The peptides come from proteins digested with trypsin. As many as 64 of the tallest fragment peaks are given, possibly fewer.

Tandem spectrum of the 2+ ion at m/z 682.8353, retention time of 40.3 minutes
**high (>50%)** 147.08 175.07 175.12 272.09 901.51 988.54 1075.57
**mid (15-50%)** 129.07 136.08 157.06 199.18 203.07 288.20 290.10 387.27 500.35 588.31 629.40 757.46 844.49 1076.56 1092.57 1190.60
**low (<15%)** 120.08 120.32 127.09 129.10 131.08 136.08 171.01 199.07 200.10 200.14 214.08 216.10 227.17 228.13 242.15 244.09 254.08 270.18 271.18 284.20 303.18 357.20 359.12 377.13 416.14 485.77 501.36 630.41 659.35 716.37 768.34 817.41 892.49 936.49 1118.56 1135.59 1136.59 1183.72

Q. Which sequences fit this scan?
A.
- SSDSSGSQEIVLR	0.99

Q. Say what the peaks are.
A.
147.08 → a2
157.06 → b2-H2O
175.07 → b2
175.12 → y1
203.07 → int(SD)
216.10 → int(SQ)
271.18 → y2-NH3
272.09 → b3-H2O
288.20 → y2
290.10 → b3
359.12 → b4-H2O
377.13 → b4
387.27 → y3
485.77 → y9-H2O²⁺
500.35 → y4
629.40 → y5
757.46 → y6
844.49 → y7
901.51 → y8
988.54 → y9
1075.57 → y10
1190.60 → y11

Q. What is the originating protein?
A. DH domain-containing protein (PTSG_09242, F2UN51, Salpingoeca rosetta), residues 590 to 602.

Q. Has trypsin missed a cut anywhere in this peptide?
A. The peptide contains none.

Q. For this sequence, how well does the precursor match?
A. Compared with the calculated m/z (682.8362), the error amounts to -1.4 ppm.